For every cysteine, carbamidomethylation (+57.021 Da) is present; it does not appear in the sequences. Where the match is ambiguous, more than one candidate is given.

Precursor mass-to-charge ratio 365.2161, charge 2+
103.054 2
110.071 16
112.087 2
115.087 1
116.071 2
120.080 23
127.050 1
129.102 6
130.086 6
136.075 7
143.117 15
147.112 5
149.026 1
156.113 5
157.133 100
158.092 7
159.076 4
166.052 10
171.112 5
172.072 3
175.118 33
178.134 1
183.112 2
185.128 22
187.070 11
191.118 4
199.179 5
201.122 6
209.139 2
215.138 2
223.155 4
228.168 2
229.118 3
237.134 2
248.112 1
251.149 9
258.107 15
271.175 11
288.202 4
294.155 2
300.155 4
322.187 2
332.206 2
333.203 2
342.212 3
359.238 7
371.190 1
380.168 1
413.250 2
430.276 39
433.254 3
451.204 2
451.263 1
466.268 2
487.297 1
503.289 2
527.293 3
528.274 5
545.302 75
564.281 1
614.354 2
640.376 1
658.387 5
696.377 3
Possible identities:
  ALDAALR: very high
Mods: none
Molecular formula: C31H56N10O10
Theoretical neutral mass: 728.4181 Da
Matched intensity: 68%
Order taken from the database: none
Fragment assignments: 175.12 y1; 288.20 y2; 359.24 y3; 430.28 y4; 545.30 y5; 658.39 y6; 185.13 b2; 300.16 b3; 371.19 b4; 158.09 y1-NH3; 271.18 y2-NH3; 342.21 y3-NH3; 413.25 y4-NH3; 527.29 y5-H2O; 528.27 y5-NH3; 640.38 y6-H2O; 157.13 a2; 159.08 internal-DA-CO; 187.07 internal-DA; 201.12 internal-LD-CO; 229.12 internal-LD; 258.11 internal-DAA; 112.09 imm. R-NH3

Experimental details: The protease used was trypsin. Fragmentation: HCD; instrument: Q Exactive.